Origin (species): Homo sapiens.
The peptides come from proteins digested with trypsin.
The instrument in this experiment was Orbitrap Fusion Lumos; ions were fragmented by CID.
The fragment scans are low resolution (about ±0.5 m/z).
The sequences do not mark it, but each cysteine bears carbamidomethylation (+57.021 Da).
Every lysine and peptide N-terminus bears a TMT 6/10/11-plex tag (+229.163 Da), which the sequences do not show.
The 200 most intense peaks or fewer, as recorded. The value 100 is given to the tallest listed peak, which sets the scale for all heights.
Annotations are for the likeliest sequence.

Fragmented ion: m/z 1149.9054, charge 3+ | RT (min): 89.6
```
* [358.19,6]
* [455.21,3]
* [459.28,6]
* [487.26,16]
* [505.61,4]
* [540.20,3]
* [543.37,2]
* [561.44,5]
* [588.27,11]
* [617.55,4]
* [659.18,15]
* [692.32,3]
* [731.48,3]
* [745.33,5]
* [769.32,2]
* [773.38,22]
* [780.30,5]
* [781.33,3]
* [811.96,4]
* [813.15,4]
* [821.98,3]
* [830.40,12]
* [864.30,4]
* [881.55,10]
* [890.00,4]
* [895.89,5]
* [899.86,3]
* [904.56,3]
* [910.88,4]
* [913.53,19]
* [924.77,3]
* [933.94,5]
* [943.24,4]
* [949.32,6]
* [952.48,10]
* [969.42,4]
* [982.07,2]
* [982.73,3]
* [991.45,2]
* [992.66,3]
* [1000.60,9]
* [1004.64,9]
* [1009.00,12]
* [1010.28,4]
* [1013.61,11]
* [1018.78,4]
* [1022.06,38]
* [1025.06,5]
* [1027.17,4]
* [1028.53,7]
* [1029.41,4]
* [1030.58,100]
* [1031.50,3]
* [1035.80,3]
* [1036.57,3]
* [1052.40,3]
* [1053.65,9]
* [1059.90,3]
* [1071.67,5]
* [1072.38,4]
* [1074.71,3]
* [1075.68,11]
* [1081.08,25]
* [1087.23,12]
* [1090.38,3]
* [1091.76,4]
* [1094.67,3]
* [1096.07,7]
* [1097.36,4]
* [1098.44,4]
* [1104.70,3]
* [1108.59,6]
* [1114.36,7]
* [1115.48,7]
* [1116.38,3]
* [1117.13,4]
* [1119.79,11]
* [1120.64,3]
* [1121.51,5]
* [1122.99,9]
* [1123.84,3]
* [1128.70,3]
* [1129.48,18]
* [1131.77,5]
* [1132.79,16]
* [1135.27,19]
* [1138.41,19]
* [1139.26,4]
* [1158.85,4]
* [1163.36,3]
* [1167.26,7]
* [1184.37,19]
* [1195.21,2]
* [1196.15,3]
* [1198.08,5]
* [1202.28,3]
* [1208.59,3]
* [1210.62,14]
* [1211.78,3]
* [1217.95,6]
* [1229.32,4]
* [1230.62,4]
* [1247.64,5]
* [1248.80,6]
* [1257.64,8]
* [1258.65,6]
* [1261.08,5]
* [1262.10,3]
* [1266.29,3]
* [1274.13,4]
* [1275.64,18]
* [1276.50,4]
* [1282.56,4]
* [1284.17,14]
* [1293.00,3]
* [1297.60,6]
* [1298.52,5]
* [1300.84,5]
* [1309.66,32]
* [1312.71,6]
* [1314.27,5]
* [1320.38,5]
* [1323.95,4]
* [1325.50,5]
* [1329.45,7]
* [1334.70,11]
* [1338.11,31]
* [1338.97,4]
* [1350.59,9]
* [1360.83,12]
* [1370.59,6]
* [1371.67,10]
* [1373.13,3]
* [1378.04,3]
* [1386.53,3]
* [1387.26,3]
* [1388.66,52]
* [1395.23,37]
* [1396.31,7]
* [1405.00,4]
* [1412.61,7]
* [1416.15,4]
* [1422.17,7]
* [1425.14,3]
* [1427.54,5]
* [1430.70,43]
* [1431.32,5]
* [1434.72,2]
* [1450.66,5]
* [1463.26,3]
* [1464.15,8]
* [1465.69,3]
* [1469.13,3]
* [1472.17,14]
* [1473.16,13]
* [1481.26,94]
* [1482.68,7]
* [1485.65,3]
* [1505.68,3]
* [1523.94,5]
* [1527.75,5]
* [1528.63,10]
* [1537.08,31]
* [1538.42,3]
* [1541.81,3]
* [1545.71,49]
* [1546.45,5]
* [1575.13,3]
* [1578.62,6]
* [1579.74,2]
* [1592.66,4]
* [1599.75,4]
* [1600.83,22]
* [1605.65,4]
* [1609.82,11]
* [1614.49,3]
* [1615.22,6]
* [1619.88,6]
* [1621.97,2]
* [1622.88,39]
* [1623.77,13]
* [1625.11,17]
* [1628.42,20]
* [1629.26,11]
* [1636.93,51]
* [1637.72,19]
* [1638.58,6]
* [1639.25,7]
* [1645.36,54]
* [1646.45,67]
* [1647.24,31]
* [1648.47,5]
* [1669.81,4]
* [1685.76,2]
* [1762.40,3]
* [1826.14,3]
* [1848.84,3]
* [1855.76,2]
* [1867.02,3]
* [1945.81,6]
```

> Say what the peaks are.
780.30,y(6)
881.55,y(7) +T
952.48,y(8) +A
1053.65,y(9) +T
1184.37,y(10) +M
1412.61,y(12) +NN
1622.88,y(14) +PI
1030.58,y(18)²⁺
1087.23,y(19)²⁺ +L
1210.62,y(21)²⁺ +SC
1309.66,y(23)²⁺ +PT
1338.11,y(24)²⁺ +G
1395.23,y(25)²⁺ +N
1430.70,y(26)²⁺ +A
1481.26,y(27)²⁺ +T
1545.71,y(28)²⁺ +E
487.26,b(2) +QE
588.27,b(3) +T
659.18,b(4) +A
773.38,b(5) +N
830.40,b(6) +G
1028.53,b(8) +PT
1115.48,b(9) +S
1275.64,b(10) +C
1388.66,b(11) +L
1485.65,b(12) +P
1669.81,b(14) +PS
913.53,b(15)²⁺ +R
1075.68,b(18)²⁺ +PIN
1132.79,b(19)²⁺ +N
1284.17,b(22)²⁺ +MTA
1334.70,b(23)²⁺ +T
1537.08,b(26)²⁺ +YNQ
1472.17,y(27)-H2O²⁺
1257.64,b(10)-H2O
1371.67,b(11)-NH3
1464.15,b(25)-H2O²⁺
1628.42,b(28)-H2O²⁺
459.28,a(2)
1000.60,a(8)
781.33,y(6) 13C
1029.41,b(8) 13C
1116.38,b(9) 13C
1258.65,b(10)-H2O 13C
1276.50,b(10) 13C
1623.77,y(14) 13C

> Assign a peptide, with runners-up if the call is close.
QETANGPTSCLPPSRPINNMTATYNQLSR
Reliability: near certain, 99%

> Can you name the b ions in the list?
b2, b3, b4, b5, b6, b8, b9, b10, b11, b12, b14, b15, b18, b19, b22, b23 and b26.

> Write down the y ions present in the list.
y6, y7, y8, y9, y10, y12, y14, y18, y19, y21, y23, y24, y25, y26, y27 and y28.

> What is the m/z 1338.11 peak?
The signal at m/z 1338.11 corresponds to y(24)²⁺, namely the last 24 residues (GPTSCLPPSRPINNMTATYNQLSR), charge 2+.

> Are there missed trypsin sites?
None were missed.